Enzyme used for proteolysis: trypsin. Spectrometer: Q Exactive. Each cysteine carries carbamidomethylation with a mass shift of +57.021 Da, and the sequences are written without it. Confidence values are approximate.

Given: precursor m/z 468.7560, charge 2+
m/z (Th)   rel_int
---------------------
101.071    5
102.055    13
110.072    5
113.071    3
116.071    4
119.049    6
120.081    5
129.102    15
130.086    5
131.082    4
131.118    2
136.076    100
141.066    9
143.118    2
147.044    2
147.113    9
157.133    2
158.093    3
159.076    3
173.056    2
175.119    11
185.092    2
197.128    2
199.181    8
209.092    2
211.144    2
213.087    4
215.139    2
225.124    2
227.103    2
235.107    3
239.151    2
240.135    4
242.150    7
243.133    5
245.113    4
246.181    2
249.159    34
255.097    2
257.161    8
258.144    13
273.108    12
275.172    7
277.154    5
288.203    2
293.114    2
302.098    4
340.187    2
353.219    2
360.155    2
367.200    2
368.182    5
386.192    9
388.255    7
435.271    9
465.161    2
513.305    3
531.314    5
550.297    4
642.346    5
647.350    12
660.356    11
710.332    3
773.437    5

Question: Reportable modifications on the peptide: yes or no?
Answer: Yes. Modification(s): methylation on E4.

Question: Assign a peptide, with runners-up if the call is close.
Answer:
1. YLEE(+14.02)LQK (90%)

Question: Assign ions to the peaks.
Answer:
* 101.071 = imm. Q
* 102.055 = imm. E
* 129.102 = y1-H2O
* 130.086 = y1-NH3
* 136.076 = imm. Y
* 147.113 = y1
* 215.139 = int LE-CO
* 225.124 = int LE-H2O
* 242.150 = int LQ
* 243.133 = int LE
* 245.113 = int EE(+14.02)-CO
* 249.159 = a2
* 255.097 = int EE(+14.02)-H2O
* 257.161 = y2-H2O
* 258.144 = y2-NH3
* 273.108 = int EE(+14.02)
* 275.172 = y2
* 277.154 = b2
* 368.182 = int LEE(+14.02)-H2O
* 386.192 = int LEE(+14.02)
* 388.255 = y3
* 513.305 = y4-H2O
* 531.314 = y4
* 642.346 = y5-H2O
* 660.356 = y5
* 773.437 = y6

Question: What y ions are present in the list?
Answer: y1, y2, y3, y4, y5 and y6.